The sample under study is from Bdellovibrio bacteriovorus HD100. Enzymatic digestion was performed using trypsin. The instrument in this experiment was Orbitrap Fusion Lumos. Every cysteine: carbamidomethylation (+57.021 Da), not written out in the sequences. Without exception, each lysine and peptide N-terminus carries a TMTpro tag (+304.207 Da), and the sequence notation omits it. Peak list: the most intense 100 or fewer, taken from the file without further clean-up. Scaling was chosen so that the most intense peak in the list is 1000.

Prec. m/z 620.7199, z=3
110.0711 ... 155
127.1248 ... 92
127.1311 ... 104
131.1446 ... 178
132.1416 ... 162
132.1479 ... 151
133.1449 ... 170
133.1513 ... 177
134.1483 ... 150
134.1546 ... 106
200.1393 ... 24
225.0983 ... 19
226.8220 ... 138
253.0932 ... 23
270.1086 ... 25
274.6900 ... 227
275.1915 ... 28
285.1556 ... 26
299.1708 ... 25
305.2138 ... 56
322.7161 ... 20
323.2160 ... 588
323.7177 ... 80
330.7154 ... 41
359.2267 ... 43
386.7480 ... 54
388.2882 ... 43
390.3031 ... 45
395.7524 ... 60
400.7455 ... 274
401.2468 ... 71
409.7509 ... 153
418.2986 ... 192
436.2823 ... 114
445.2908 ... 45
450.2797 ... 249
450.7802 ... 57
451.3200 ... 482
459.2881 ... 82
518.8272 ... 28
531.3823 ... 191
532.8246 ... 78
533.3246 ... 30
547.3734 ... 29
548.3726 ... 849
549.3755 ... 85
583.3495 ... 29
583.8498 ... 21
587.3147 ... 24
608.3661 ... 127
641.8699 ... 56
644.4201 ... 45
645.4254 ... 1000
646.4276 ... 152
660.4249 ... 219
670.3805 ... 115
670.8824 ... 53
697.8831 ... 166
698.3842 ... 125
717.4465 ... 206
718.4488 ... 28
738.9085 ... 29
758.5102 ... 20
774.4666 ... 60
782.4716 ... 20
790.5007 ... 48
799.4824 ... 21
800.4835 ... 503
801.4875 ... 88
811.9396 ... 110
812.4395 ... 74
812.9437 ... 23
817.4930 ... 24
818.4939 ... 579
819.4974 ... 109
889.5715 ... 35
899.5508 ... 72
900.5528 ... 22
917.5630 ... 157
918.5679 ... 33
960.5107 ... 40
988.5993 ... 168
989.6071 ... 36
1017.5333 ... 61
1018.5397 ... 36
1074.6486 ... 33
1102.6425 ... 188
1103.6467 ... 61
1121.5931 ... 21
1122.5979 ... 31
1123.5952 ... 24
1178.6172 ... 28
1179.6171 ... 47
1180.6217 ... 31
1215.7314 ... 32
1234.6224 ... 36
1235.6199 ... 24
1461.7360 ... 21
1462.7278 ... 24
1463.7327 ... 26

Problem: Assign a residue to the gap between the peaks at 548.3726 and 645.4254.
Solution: Here the gap is 97.0528, a match for proline (P) with its residue mass of 97.0528.

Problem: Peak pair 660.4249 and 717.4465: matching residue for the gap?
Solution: The peaks are 57.0216 apart, matching glycine (G) with residue mass 57.0215.

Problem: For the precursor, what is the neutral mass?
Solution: 1859.138 Da. Working: subtract the proton mass 1.00728 from the m/z, then multiply by 3.

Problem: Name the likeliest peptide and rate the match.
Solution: ILEGTVANLPPK [very high]

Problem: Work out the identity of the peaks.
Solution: 451.32 y1 | 548.37 y2 | 274.69 y2++ | 645.43 y3 | 323.22 y3++ | 758.51 y4 | 418.30 b1 | 531.38 b2 | 660.42 b3 | 717.45 b4 | 818.49 b5 | 917.56 b6 | 988.60 b7 | 1102.64 b8 | 1215.73 b9 | 800.48 b5-H2O | 899.55 b6-H2O | 390.30 a1 | 790.50 a5 | 889.57 a6 | 1074.65 a8 | 285.16 internal VAN | 299.17 internal ANL | 305.21 tag ion | 127.12 reporter ion | 127.13 reporter ion | 131.14 reporter ion | 132.14 reporter ion | 132.15 reporter ion | 133.14 reporter ion | 133.15 reporter ion | 134.15 reporter ion | 134.15 reporter ion | 275.19 y2++ isotope | 323.72 y3++ isotope | 549.38 y2 isotope | 646.43 y3 isotope | 718.45 b4 isotope | 801.49 b5-H2O isotope | 819.50 b5 isotope | 900.55 b6-H2O isotope | 918.57 b6 isotope | 989.61 b7 isotope | 1103.65 b8 isotope

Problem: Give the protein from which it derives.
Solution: ATP-dependent Clp protease ATP-binding subunit ClpX (clpX, Q6MH12), residues 214 to 225.

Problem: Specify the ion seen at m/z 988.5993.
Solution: The signal at m/z 988.5993 corresponds to b7, namely the first 7 residues (ILEGTVA), charge 1+.

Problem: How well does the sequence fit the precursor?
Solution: Taking 620.7199 as the calculated m/z, the error equals +0.1 ppm.

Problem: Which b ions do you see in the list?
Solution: b1, b2, b3, b4, b5, b6, b7, b8 and b9.